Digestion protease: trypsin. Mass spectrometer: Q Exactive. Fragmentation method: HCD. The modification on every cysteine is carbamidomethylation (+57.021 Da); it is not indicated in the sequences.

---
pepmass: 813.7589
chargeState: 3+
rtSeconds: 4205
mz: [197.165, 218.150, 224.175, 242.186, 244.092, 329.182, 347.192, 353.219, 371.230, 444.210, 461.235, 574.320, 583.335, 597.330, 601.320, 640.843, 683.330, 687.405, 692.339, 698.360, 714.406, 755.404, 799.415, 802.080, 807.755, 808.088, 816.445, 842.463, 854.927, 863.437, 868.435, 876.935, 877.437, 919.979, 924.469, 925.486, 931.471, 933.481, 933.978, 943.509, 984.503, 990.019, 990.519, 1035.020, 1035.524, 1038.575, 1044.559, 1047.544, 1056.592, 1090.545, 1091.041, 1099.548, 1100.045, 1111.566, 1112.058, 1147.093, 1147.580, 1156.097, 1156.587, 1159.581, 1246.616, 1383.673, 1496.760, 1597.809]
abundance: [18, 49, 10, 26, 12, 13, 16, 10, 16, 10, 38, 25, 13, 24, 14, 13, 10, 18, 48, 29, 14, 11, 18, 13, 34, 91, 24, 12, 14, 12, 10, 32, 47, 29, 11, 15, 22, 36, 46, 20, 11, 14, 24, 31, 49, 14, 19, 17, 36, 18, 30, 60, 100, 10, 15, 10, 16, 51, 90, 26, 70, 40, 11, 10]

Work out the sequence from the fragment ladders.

From precursor m/z 813.7589 and charge 3+, the neutral mass comes to 2438.255 Da.

y series, reading in from the C-terminus, initial value water plus a proton (19.018):
y2 218.150: +199.132 = possibly A + K (order not shown)
y3 347.192: +129.042 = E
y4 461.235: +114.043 = N
y5 574.320: +113.085 = L/I
y6 687.405: +113.085 = L/I
y7 816.445: +129.040 = E
y8 931.471: +115.026 = D
y9 1044.559: +113.088 = L/I
y10 1159.581: +115.022 = D
y11 1246.616: +87.035 = S
y12 1383.673: +137.057 = H
y13 1496.760: +113.087 = L/I
y14 1597.809: +101.049 = T
Final y -> MH+: 841.45 = an unresolved gap

b ladder, read from the N-terminal end, beginning with a proton (1.007):
b2 242.186: +241.179 = possibly K + L/I (order not shown)
b3 371.230: +129.044 = E
b5 601.320: +230.090 = possibly E + T, or M + V (order not shown)
b6 714.406: +113.086 = L/I
b7 842.463: +128.057 = Q
b8 943.509: +101.046 = T
b9 1056.592: +113.083 = L/I

Reading, N- to C-terminus: <gap 241.179>E<gap 230.090>LQTLHSDLDELLNE<gap 199.132> (unresolved stretches are given as masses). Read L as L or I.

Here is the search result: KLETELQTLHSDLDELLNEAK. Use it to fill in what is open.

241.179 = KL (calculated 241.179)
230.090 = TE (calculated 230.090)
199.132 = AK (calculated 199.132)
The peptide's calculated mass is 2438.254 Da.

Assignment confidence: secure
Ions assigned:
ion	m/z
y2	218.150
b2-H2O	224.175
b2	242.186
internal NE	244.092
y3-H2O	329.182
y3	347.192
b3-H2O	353.219
b3	371.230
y4-NH3	444.210
y4	461.235
y5	574.320
b10²⁺	597.330
b5	601.320
b11²⁺	640.843
y12-H2O²⁺	683.330
y6	687.405
y12²⁺	692.339
b12²⁺	698.360
b6	714.406
y14²⁺	799.415
p-H2O³⁺	807.755
p-NH3³⁺	808.088
y7	816.445
b7	842.463
y15-NH3²⁺	854.927
y15²⁺	863.437
b15²⁺	876.935
b15²⁺ iso1	877.437
y16²⁺	919.979
b16-H2O²⁺	924.469
y8	931.471
b16²⁺	933.481
b16²⁺ iso1	933.978
b8	943.509
y17²⁺	984.503
b17²⁺	990.019
b17²⁺ iso1	990.519
y18²⁺	1035.020
y18²⁺ iso1	1035.524
b9-H2O	1038.575
y9	1044.559
b9	1056.592
y19-H2O²⁺	1090.545
y19-NH3²⁺	1091.041
y19²⁺	1099.548
y19²⁺ iso1	1100.045
b19²⁺	1111.566
b19²⁺ iso1	1112.058
b20²⁺	1147.093
y20-NH3²⁺	1147.580
y20²⁺	1156.097
y10	1159.581
y11	1246.616
y12	1383.673
y13	1496.760
y14	1597.809